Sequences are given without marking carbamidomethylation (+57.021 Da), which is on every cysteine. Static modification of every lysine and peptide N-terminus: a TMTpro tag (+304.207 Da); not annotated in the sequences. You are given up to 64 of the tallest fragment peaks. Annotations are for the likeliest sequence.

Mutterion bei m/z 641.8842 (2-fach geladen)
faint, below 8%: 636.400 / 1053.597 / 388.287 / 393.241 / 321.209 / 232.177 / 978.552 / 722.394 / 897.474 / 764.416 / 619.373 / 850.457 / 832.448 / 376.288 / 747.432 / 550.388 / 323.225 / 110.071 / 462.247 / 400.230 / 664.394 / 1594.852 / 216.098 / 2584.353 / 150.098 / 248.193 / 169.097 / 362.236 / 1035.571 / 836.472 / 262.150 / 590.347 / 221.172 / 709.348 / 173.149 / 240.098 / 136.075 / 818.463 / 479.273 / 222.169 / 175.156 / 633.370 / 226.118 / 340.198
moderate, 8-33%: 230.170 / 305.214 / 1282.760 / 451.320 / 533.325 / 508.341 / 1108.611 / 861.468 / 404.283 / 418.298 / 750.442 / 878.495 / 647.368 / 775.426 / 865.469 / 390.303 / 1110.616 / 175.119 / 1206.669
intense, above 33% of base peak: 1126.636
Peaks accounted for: {"y1": 451.320, "y3": 636.400, "y5": 750.442, "y6": 865.469, "b1": 418.298, "b2": 533.325, "b3": 590.347, "b4": 647.368, "b6": 832.448, "y3-NH3": 619.373, "a1": 390.303, "p-NH3 2+": 633.370, "p": 1282.760, "cleaved tag": 305.214}
Peptide call: LDGGNAK
Match confidence: tentative, 55%
Other candidates: DLGGNAK (speculative, 15%)

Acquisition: The sample is from Mus musculus. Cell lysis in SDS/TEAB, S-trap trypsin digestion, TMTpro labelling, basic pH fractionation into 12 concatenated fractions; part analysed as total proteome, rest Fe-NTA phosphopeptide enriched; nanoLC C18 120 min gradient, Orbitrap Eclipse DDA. Sample details: material: chondrocytes; extract: total protein (unenriched); fraction: 05. Digestion: trypsin.